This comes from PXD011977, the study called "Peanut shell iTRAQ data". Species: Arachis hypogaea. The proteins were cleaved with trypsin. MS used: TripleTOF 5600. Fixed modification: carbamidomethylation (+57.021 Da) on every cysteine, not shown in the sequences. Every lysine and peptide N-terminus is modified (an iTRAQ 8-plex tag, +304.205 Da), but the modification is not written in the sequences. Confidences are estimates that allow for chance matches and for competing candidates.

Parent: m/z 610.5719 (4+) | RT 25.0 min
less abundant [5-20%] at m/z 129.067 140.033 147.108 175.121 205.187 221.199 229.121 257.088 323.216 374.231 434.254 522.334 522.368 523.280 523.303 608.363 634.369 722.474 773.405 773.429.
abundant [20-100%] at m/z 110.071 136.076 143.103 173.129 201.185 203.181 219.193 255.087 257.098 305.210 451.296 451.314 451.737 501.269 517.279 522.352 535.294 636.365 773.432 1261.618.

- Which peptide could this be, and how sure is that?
  #1 SMLHEVMEQQTVSIAK	99%

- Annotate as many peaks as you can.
  451.314 = y1, 522.352 = y2, 722.474 = y4, 523.280 = b2, 636.365 = b3, 773.429 = b4, 451.737 = b5(2+), 501.269 = b6(2+), 1261.618 = b8, 608.363 = a3, 110.071 = H immonium, 305.210 = intact tag

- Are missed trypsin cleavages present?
  No missed sites.

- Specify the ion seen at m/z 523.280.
  m/z 523.280 is assigned as b2, that is, the first 2 residues (SM), charge 1+.

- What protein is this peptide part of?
  DNA replication licensing factor MCM4 (Ahy_A03g016326, A0A445E2W4), residues 555 to 570 (shared; other genes: 1).

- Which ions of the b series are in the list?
  b2, b3, b4, b5, b6 and b8.